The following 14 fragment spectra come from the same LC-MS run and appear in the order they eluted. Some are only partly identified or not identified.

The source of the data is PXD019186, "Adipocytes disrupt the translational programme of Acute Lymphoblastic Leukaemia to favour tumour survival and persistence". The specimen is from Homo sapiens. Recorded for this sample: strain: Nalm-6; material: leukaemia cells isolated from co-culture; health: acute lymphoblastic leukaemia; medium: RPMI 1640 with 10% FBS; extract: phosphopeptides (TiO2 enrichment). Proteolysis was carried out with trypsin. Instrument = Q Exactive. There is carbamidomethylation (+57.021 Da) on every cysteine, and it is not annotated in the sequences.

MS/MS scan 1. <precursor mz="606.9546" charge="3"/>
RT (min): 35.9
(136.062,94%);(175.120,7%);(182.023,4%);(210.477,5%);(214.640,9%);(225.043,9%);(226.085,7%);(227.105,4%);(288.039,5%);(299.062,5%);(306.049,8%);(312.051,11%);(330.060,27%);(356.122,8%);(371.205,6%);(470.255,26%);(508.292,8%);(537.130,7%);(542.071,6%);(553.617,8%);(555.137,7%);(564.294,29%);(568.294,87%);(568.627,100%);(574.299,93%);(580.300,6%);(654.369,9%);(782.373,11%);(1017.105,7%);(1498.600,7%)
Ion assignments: y1 +R 175.120, y3++ +RP 214.640, y5 +PE 654.369, y6++ +S 371.205, y8++ +PT 470.255, parent-H3PO4+++ 574.299
ID: RPAEATSS(ph)PTSPERPR
Match confidence: 70%
Other candidates: RPAEATS(ph)SPTSPERPR, probability 10%; RPAEAT(ph)SSPTSPERPR, probability 5%
Source protein: Multiple myeloma tumor-associated protein 2 (MMTAG2, Q9BU76)

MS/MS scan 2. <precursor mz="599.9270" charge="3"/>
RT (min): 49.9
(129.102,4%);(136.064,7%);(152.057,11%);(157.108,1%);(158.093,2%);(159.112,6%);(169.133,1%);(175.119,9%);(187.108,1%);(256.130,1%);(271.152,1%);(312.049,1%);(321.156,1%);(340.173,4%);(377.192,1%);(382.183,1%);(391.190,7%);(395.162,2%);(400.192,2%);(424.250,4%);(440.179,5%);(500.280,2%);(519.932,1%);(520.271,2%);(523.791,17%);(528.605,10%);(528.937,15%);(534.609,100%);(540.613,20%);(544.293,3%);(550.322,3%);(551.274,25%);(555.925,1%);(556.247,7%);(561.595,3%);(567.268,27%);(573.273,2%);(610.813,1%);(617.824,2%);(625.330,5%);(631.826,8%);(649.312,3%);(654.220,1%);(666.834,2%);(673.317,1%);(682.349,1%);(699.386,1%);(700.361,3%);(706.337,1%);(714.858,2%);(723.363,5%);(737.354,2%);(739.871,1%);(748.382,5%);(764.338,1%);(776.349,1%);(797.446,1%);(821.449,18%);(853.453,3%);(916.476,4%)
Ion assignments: y1 +R 175.119, y5 625.330, y7 +PV 821.449, b2 +RN 271.152, b5 +S(ph)TD 654.220, y1-H2O 157.108, y1-NH3 158.093, y2-NH3 321.156, y9-H3PO4++ 523.791, y11-H3PO4++ 631.826, b3-H3PO4 340.173, b5-H3PO4 556.247, b7-H3PO4++ 440.179, parent-H3PO4+++ 567.268
ID: RNS(ph)TDS(ph)RPVSVTYR
Match confidence: 90%
Precursor error: -0.9 ppm
Explained intensity: 28%
Bonds covered: 5 of 13
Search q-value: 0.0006
Source protein: WD repeat-containing protein 20 (WDR20, Q8TBZ3)
Order not fixed by the main ion series: R1-N2, S3-D5, S6-R7, P8-V9, S10-Y13

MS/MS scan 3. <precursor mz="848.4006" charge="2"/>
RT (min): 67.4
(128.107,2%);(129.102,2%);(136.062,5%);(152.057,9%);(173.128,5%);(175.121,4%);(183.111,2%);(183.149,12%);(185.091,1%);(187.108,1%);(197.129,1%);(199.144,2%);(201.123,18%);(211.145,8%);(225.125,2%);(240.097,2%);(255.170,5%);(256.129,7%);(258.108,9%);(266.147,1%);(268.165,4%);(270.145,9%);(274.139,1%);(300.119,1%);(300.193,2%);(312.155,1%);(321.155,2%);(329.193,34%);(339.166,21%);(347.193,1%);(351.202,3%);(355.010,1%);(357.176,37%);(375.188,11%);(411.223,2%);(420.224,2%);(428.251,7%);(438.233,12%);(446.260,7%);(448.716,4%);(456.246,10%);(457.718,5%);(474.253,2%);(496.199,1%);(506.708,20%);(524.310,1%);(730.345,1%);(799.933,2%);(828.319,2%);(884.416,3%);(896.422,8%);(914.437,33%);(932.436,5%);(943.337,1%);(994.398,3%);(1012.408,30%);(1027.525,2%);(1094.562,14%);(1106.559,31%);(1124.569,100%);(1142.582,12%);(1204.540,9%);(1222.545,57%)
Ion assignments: y1 +R 175.121, y3 +PG 329.193, y8 828.319, y10 +PS 1012.408, y10++ 506.708, y12 +PL 1222.545, b2 +VT 201.123, b4 +SS 375.188, b5 +V 474.253, y8-H3PO4 730.345, y10-H3PO4 914.437, y10-H2O 994.398, y10-H3PO4++ 457.718, y11-H3PO4 1027.525, y12-H3PO4 1124.569, y12-H2O 1204.540, b2-H2O 183.111, b3-H2O 270.145, b4-H2O 357.176, b5-H2O 456.246, a2 173.128, a4 347.193, a5 446.260, internal PL-CO 183.149, internal PS 185.091, internal SV 187.108, internal VP 197.129, internal PL 211.145, internal SSV-H2O 256.129, internal SSV 274.139
ID: VTSSVPLPSGSTSS(ph)PGR
Match confidence: 85%
Precursor error: -0.6 ppm
Explained intensity: 71%
Bonds covered: 7 of 16
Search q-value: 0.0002
Source protein: Sorting nexin-17 (SNX17, Q15036)
Order not fixed by the main ion series: V1-T2, P6-L7, P8-S9, G10-S14, P15-G16

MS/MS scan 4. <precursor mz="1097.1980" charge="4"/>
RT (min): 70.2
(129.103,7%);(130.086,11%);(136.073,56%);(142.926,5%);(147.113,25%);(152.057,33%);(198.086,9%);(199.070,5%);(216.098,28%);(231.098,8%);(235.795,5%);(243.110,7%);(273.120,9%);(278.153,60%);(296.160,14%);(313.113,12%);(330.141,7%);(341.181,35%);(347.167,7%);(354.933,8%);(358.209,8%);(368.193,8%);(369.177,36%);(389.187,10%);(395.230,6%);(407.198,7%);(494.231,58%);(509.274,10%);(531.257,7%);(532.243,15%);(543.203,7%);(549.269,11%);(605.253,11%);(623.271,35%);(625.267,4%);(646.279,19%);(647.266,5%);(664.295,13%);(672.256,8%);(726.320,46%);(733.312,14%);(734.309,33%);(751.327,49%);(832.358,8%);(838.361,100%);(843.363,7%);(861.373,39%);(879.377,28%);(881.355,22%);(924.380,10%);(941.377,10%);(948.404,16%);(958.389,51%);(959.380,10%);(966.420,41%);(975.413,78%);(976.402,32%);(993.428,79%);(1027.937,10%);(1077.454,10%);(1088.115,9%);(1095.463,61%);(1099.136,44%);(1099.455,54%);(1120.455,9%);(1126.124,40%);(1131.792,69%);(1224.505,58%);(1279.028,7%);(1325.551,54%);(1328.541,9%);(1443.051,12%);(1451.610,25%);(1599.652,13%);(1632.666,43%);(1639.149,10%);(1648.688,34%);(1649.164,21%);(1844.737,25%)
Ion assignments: y1 +K 147.113, y2 +M 278.153, y3 +E 407.198, y4 +S 494.231, y5 +E 623.271, y7 +SQ 838.361, y8 +Q 966.420, y9 +E 1095.463, y10 +E 1224.505, y11 +T 1325.551, y14 +GSY 1632.666, y16 +PD 1844.737, y24++ 1443.051, y29+++ 1131.792, b2 +QS 216.098, b3 +G 273.120, b5 +LY 549.269, b6 +D 664.295, b7 +S 751.327, b8 +Q 879.377, b9 +N 993.428, y1-H2O 129.103, y1-NH3 130.086, y3-H2O 389.187, y5-H2O 605.253, y8-H2O 948.404, y9-H2O 1077.454, y28-H3PO4++ 1599.652, b2-H2O 198.086, b2-NH3 199.070, b4-H2O 368.193, b4-NH3 369.177, b5-H2O 531.257, b5-NH3 532.243, b6-H2O 646.279, b6-NH3 647.266, b7-H2O 733.312, b8-H2O 861.373, b9-H2O 975.413, b9-NH3 976.402, internal TE 231.098, internal QN 243.110, internal PPT 296.160, internal SQN 330.141, internal PPTV 395.230, internal PPTVN 509.274, immonium Y 136.073
ID: QSGLYDSQNPPTVNNCAQDRES(ph)PDGSYTEEQSQESEMK
Match confidence: 95%
Precursor error: -0.4 ppm
Explained intensity: 69%
Bonds covered: 20 of 37
Source protein: Formin-binding protein 1 (FNBP1, Q96RU3)
Order not fixed by the main ion series: Q1-S2, L4-Y5, P10-N14, N15-S22, P23-D24, G25-Y27, S32-Q33

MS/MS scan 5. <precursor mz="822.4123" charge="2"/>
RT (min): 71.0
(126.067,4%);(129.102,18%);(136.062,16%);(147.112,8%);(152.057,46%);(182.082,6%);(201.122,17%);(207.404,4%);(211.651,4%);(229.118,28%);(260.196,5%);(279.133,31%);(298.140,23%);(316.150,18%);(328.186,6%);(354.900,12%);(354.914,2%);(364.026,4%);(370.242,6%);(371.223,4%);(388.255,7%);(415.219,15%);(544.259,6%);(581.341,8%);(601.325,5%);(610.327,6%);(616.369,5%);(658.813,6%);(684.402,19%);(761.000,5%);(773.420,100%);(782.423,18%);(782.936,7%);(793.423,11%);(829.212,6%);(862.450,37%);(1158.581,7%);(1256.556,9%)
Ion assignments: y1 +K 147.112, y2 +L 260.196, y3 +Q 388.255, y6 +PAQ 684.402, y11++ 658.813, b2 +DL 229.118, b3 +V 328.186, b5 +PR 581.341, b7 +PD 793.423, b11 1256.556, y1-H2O 129.102, y3-H2O 370.242, b11-H3PO4 1158.581, a2 201.122, parent-H3PO4++ 773.420
ID: DLVPRPDS(ph)PAQQLK
Match confidence: 99%
Precursor error: +1.3 ppm
Explained intensity: 47%
Bonds covered: 8 of 13
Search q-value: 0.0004
Source protein: Iroquois-class homeodomain protein IRX-1 (IRX1, P78414)
Order not fixed by the main ion series: D1-L2, P4-R5, P6-D7, P9-Q11

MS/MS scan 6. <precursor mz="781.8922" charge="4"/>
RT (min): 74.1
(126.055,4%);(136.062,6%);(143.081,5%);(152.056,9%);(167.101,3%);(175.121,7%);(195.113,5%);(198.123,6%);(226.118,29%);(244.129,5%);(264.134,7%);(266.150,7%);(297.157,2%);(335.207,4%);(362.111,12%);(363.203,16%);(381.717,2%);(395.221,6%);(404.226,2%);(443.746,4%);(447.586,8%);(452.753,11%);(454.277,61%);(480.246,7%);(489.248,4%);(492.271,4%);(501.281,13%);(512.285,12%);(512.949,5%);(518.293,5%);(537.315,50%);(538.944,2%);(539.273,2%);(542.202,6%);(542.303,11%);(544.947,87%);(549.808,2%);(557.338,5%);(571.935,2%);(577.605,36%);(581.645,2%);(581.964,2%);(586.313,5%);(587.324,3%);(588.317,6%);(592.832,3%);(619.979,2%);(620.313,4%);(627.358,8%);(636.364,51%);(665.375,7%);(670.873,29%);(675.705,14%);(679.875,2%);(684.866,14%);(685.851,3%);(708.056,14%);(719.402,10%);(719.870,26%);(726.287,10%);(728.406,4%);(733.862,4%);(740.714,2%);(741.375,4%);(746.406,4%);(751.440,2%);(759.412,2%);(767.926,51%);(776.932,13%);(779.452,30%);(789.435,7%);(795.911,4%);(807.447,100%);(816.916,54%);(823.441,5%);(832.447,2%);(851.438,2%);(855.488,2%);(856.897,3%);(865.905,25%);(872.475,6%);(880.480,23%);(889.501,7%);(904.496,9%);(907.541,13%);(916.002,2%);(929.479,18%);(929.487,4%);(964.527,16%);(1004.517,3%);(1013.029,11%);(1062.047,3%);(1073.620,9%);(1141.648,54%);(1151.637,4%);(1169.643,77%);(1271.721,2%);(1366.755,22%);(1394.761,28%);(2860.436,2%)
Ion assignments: y1 +R 175.121, y5 557.338, y8 +PPR 907.541, y8++ 454.277, y15++ 865.905, y15+++ 577.605, b2 +AA 143.081, b3 +T 244.129, b6 +AAR 542.303, b9 +PPA 807.447, b9++ 404.226, b10 +P 904.496, b10++ 452.753, b11++ +P 501.281, b12++ +P 549.808, b13 +A 1169.643, b15 +PQ 1394.761, b16++ +P 746.406, y10-H3PO4 1073.620, y10-H3PO4++ 537.315, y12-H3PO4 1271.721, y12-H3PO4++ 636.364, y13-H3PO4++ 719.870, y15-H3PO4++ 816.916, y15-H2O++ 856.897, y17-H3PO4++ 929.479, y20-H3PO4++ 1062.047, b3-H2O 226.118, b4-H2O 297.157, b9-H2O 789.435, b9-H2O++ 395.221, b10-H2O++ 443.746, b11-H2O++ 492.271, b13-H2O 1151.637, a9 779.452, a13 1141.648, a15 1366.755, internal PP 195.113, internal PPA 266.150, internal PPS(ph) 362.111, internal PPAP 363.203, internal PPPAPQ 588.317
ID: AATAARPPAPPPAPQPPS(ph)PTPS(ph)PPRPTLAR
Match confidence: 99%
Precursor error: -0.7 ppm
Explained intensity: 63%
Bonds covered: 13 of 29
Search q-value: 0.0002
Source protein: Proline-rich AKT1 substrate 1 (AKT1S1, Q96B36)
Order not fixed by the main ion series: A4-R6, P7-A9, P14-Q15, P17-S22, P23-R25, P26-A29

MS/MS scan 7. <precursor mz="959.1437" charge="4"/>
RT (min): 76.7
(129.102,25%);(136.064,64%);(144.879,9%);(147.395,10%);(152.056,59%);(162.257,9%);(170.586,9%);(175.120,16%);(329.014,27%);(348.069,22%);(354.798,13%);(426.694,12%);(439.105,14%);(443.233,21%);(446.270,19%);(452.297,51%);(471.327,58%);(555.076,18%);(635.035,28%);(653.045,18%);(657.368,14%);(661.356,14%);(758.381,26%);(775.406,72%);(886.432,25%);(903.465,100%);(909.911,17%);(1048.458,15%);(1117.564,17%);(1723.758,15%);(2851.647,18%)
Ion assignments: y1 +R 175.120, y4 +SAL 446.270, y6 +TN 661.356, y7 +N 775.406, y8 +Q 903.465, y10 +DV 1117.564, b4 452.297, y7-NH3 758.381, y8-NH3 886.432, y8-H2O++ 443.233, b15-H3PO4 1723.758
ID: VPVRPPQQYS(ph)DDEDDYEDDEEDDVQNTNSALR
Match confidence: 85%
Precursor error: -1.1 ppm
Explained intensity: 45%
Bonds covered: 7 of 31
Source protein: Ubiquitin carboxyl-terminal hydrolase BAP1 (BAP1, Q92560)
Order not fixed by the main ion series: V1-R4, P5-D22, D23-V24, T27-N28, S29-L31

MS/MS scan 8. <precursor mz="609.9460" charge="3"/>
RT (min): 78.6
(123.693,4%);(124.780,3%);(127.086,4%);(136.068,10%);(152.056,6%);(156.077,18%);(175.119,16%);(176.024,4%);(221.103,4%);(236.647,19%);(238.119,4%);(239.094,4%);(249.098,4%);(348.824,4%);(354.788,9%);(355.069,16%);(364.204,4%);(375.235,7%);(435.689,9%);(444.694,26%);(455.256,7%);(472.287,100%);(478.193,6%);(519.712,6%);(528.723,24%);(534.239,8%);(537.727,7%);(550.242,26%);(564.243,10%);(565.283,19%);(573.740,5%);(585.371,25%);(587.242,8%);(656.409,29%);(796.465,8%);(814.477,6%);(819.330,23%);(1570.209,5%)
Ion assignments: y1 +R 175.119, y3 +SL 375.235, y4 +P 472.287, y4++ 236.647, y5 +L 585.371, y6 +A 656.409, y8 +GT 814.477, b5 587.242, y4-NH3 455.256, y8-H2O 796.465, b7-H3PO4 819.330, b10-H3PO4++ 537.727
ID: EDRGEYS(ph)PGTALPSLR
Match confidence: 98%
Precursor error: -2.1 ppm
Explained intensity: 51%
Bonds covered: 7 of 15
Source protein: Transcription factor SOX-7 (SOX7, Q9BT81)
Order not fixed by the main ion series: E1-E5, Y6-P8, G9-T10, S14-L15

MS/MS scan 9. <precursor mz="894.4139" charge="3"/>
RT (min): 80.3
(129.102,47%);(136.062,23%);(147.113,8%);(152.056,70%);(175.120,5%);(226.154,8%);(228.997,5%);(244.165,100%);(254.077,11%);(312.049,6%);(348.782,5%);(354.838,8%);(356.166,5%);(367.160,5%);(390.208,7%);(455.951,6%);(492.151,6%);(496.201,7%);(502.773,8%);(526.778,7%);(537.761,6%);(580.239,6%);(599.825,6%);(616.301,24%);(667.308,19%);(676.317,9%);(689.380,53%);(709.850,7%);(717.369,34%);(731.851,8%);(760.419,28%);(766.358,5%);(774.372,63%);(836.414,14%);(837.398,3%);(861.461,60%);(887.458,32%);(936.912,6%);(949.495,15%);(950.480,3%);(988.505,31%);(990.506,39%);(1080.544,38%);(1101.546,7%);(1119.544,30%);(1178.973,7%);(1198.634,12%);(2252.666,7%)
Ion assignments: y1 +K 147.113, y2 +P 244.165, y7 689.380, y8 +A 760.419, y9 +T 861.461, y10 +E 990.506, y11 +E 1119.544, b7 836.414, b8 +L 949.495, b9 +M 1080.544, y1-H2O 129.102, y2-H2O 226.154, y11-H2O 1101.546, b12-H3PO4++ 676.317
ID: KSFSKEELMSS(ph)DLEETAGSTSIPK
Match confidence: 55%
Other candidates: KSFSKEELMS(ph)SDLEETAGSTSIPK, probability 35%
Source protein: Nucleolar protein 56 (NOP56, O00567)

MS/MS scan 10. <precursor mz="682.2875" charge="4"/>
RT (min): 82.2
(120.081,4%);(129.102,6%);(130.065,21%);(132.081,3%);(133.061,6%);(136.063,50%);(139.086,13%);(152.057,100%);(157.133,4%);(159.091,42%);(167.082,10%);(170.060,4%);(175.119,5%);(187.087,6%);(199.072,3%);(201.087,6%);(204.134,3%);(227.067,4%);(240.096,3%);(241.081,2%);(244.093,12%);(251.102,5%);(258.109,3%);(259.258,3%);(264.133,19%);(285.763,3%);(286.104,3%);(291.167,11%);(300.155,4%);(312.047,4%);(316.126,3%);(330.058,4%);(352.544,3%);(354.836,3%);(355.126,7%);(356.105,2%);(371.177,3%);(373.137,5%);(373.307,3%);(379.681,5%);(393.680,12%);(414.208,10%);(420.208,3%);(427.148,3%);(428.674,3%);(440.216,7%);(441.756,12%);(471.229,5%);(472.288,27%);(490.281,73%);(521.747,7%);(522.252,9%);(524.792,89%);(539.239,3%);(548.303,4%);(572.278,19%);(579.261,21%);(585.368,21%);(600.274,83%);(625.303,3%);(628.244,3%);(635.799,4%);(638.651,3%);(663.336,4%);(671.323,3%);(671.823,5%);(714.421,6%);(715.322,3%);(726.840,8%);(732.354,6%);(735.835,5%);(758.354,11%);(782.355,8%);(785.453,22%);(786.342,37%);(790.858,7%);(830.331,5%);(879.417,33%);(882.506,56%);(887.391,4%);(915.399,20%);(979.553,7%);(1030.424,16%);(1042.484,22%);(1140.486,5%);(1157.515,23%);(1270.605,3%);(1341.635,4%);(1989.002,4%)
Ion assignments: y2 +GK 204.134, y3 +S 291.167, y4 +E 420.208, y5 +K 548.303, y6 +D 663.336, y7 +S(ph) 830.331, y10++ +DYF 628.244, b4 414.208, b5 +G 471.229, b6 +E 600.274, b7 +W 786.342, b7++ 393.680, b8 +E 915.399, b9 +D 1030.424, y1-H2O 129.102, y7-H3PO4 732.354, y8-H3PO4 879.417, y8-H3PO4++ 440.216, y9-H3PO4 1042.484, y9-H3PO4++ 521.747, y10-H3PO4 1157.515, y10-H3PO4++ 579.261, y11-H3PO4 1270.605, y11-H3PO4++ 635.799, y12-H3PO4 1341.635, y12-H3PO4++ 671.323, y13-H3PO4++ 735.835, a6 572.278, a7 758.354, internal AEG-H2O 240.096, internal AEG 258.109, internal ALD 300.155, internal EDQ-H2O 355.126, internal EDQ 373.137, immonium F 120.081, immonium W 159.091, y9-H3PO4++ M+1 522.252
ID: GRAEGEWEDQEALDYFS(ph)DKESGK
Match confidence: 99%
Precursor error: +1.0 ppm
Explained intensity: 40%
Bonds covered: 13 of 22
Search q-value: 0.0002
Source protein: Bcl-2-associated transcription factor 1 (BCLAF1, Q9NYF8)
Order not fixed by the main ion series: G1-E4, Q10-L13, D14-F16, G22-K23

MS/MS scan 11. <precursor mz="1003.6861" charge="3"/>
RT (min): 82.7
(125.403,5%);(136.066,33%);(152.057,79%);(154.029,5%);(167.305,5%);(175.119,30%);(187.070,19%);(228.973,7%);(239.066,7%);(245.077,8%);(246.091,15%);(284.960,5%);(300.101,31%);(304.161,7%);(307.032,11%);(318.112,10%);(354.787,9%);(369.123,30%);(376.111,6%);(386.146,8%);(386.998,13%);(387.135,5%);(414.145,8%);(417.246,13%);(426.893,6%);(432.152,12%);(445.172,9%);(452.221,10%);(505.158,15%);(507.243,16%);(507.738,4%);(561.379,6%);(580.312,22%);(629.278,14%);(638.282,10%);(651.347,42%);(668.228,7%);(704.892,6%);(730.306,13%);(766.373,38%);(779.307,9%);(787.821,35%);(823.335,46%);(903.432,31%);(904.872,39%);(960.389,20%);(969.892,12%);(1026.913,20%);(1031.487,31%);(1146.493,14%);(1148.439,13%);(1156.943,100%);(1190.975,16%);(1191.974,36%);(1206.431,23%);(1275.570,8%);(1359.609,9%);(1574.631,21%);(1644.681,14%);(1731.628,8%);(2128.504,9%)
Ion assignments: y1 +R 175.119, y2 +E 304.161, y3 +L 417.246, y4 +Y 580.312, y5 +A 651.347, y6 +D 766.373, y7 +H 903.432, y7++ 452.221, y8 +Q 1031.487, y10 +ED 1275.570, y10++ 638.282, y12++ +S(ph)D 779.307, b2 +EG 187.070, b3 +M 318.112, b4 +N 432.152, y8-H2O++ 507.243, y8-NH3++ 507.738, y10-H2O++ 629.278, y12-H3PO4++ 730.306, y13-H3PO4 1574.631, y13-H3PO4++ 787.821, y14-H3PO4++ 823.335, y15-H3PO4++ 904.872, y17-H3PO4++ 1026.913, b3-H2O 300.101, b4-H2O 414.145, internal DE 245.077, internal MN 246.091
ID: EGMNPS(ph)YDEYADS(ph)DEDQHDAYLER
Match confidence: 60%
Other candidates: EGMNPSY(ph)DEYADS(ph)DEDQHDAYLER, probability 35%
Source protein: FACT complex subunit SSRP1 (SSRP1, Q08945)

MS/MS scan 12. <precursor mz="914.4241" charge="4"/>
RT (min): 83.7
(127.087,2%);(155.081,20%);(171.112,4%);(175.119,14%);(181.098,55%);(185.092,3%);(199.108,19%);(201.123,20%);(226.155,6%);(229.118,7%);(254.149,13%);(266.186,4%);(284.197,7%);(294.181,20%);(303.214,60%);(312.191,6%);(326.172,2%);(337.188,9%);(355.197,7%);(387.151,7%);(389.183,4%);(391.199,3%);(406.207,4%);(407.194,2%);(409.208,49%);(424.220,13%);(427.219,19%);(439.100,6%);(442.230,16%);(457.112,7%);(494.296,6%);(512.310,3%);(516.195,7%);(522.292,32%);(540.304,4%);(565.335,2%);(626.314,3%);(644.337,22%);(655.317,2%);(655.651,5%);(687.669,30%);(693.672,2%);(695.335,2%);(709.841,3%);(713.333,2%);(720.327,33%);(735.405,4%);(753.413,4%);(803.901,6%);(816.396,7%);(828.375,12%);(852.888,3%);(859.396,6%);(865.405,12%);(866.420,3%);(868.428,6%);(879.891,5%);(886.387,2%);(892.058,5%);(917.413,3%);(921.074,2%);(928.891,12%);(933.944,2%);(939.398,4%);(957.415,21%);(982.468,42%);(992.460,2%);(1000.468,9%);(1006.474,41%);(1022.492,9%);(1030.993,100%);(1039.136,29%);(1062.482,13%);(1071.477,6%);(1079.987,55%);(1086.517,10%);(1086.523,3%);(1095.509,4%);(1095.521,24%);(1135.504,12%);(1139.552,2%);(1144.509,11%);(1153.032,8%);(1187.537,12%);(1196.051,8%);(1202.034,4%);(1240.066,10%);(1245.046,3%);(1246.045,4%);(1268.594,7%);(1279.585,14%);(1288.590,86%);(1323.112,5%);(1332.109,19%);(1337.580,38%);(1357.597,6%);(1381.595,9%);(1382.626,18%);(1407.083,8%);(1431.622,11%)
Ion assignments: y1 +R 175.119, y2 +K 303.214, y5 +PED 644.337, y14++ 852.888, y15++ +E 917.413, y18++ +PPM 1079.987, y18+++ 720.327, y19++ +E 1144.509, y20++ +D 1202.034, y23++ +PSS 1337.580, y23+++ 892.058, y24+++ +S 921.074, y25++ +T 1431.622, y28+++ +PGV 1039.136, b2 +DL 229.118, b3 +P 326.172, b4 +T 427.219, b5 +I 540.304, y14-H3PO4++ 803.901, y15-H3PO4++ 868.428, y16-H3PO4++ 933.944, y17-H3PO4++ 982.468, y18-H3PO4++ 1030.993, y18-NH3++ 1071.477, y19-H3PO4++ 1095.521, y19-H2O++ 1135.504, y20-H3PO4++ 1153.032, y22-H3PO4++ 1240.066, y23-H3PO4++ 1288.590, y24-H3PO4++ 1332.109, y25-H3PO4++ 1382.626, b4-H2O 409.208, b5-H2O 522.292, a2 201.123, a5 512.310, internal PG-CO 127.087, internal PG 155.081, internal PT-CO 171.112, internal PT-H2O 181.098, internal SP 185.092, internal PT 199.108, internal PGV 254.149, internal LPT-H2O 294.181, internal LPT 312.191, internal PGVT 355.197, internal PSSD 387.151, internal PGVTS 442.230, internal PSSDE 516.195, internal PTIPGV 565.335
ID: DLPTIPGVTSPSSDEPPMEASQSHLRNS(ph)PEDKR
Match confidence: 60%
Other candidates: DLPTIPGVTSPSSDEPPMEASQS(ph)HLRNSPEDKR, probability 20%; DLPTIPGVTSPSSDEPPMEAS(ph)QSHLRNSPEDKR, probability 15%
Source protein: Eukaryotic translation initiation factor 4E-binding protein 1 (EIF4EBP1, Q13541)

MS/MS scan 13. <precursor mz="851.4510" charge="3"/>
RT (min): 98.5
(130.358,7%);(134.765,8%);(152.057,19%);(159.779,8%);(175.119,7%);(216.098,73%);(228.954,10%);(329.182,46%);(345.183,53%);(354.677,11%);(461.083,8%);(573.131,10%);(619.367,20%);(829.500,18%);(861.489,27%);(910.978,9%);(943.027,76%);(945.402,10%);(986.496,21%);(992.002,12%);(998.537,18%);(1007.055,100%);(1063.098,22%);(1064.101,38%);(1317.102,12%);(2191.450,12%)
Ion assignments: y1 +R 175.119, y5 619.367, y7 +PI 829.500, b2 +TN 216.098, b3 +I 329.182, y16-H3PO4++ 861.489, y17-H3PO4++ 943.027, y18-H3PO4++ 1007.055
ID: TNILQYASTRPPTLS(ph)PIPHIPR
Match confidence: 65%
Other candidates: TNILQYASTRPPT(ph)LSPIPHIPR, probability 10%; TNILQYAS(ph)TRPPTLSPIPHIPR, probability 10%
Source protein: Retinoblastoma-associated protein (RB1, P06400)

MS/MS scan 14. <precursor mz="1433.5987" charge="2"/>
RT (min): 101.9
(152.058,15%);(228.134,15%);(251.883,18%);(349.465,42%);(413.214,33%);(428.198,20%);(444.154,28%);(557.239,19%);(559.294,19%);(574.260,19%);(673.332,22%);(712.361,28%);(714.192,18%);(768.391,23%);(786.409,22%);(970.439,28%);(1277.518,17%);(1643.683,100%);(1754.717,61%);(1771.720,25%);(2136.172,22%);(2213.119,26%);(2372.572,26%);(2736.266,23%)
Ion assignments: y3 +HEK 413.214, y6 +GEI 712.361, y8 +EE 970.439, b2 +VQ 228.134, b7 673.332, b8 +I 786.409
ID: VQSGMGLILQGYES(ph)GS(ph)EEEGEIHEK
Match confidence: 35%
Other candidates: VQSGMGLILQGY(ph)ES(ph)GSEEEGEIHEK, probability 30%; VQSGMGLILQGY(ph)ESGS(ph)EEEGEIHEK, probability 20%
Source protein: Serine/threonine-protein kinase PRP4 homolog (PRP4K, Q13523)